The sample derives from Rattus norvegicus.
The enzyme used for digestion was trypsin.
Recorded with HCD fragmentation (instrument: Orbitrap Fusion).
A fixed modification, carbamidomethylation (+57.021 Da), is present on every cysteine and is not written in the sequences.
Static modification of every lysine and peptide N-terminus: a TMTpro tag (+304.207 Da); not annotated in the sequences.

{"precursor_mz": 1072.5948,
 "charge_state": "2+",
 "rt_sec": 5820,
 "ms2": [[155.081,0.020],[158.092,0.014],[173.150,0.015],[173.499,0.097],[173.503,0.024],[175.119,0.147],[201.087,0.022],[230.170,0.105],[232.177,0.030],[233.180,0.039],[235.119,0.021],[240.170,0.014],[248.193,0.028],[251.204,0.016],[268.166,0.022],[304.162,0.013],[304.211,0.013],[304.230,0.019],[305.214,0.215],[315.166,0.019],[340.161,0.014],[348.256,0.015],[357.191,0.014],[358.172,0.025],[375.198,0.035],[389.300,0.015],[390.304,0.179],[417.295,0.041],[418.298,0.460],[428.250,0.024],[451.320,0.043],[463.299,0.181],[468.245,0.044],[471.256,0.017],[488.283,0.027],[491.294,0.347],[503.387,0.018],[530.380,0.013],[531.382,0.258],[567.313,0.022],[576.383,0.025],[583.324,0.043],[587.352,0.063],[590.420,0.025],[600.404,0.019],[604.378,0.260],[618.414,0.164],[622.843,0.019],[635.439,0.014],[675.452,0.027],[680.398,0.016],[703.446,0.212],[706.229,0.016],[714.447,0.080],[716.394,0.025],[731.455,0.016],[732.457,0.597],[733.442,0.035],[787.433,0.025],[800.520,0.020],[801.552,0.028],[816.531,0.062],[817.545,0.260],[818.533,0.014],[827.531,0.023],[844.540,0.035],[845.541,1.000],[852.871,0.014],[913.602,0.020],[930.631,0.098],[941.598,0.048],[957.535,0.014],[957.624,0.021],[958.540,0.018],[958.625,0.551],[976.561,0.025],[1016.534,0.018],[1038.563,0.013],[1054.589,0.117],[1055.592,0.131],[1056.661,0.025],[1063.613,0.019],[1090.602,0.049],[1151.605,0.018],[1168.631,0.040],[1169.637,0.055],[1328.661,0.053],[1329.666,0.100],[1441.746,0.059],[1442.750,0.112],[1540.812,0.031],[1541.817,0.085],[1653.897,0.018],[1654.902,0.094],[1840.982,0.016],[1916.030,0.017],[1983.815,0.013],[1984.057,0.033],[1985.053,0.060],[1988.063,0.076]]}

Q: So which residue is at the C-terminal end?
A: Arginine (R).

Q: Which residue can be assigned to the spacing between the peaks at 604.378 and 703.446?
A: A gap of 99.068 fits valine (V), residue mass 99.068.

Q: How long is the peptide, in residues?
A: 16 residues.

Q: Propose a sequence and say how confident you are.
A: {"WLVLCNPGLAEVIAER": "very strong, 99%"}

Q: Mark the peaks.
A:
491.294,b1
604.378,b2
305.214,cleaved tag
703.446,b3
463.299,a1
175.119,y1
1055.592,y10 M+1
1054.589,y10
587.352,y5
816.531,b4
1441.746,y13
1169.637,b7-H2O
1328.661,y12
1090.602,b6
468.245,PGLAE internal
1168.631,y11
375.198,y3
1540.812,y14
675.452,a3
488.283,y4
976.561,b5
358.172,y3-NH3
576.383,a2
787.433,y7
716.394,y6
567.313,PGLAEV internal
268.166,PGL internal
1653.897,y15
1151.605,y11-NH3
471.256,y4-NH3
158.092,y1-NH3
357.191,y3-H2O
957.535,y9
304.162,y2

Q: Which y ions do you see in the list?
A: y1, y2, y3, y4, y5, y6, y7, y9, y10, y11, y12, y13, y14 and y15.

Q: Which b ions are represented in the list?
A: b1, b2, b3, b4, b5 and b6.

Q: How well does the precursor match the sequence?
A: A theoretical m/z of 1072.5965 puts the error at -1.6 ppm.

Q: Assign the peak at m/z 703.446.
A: m/z 703.446 is assigned as b3, that is, the first 3 residues (WLV), charge 1+.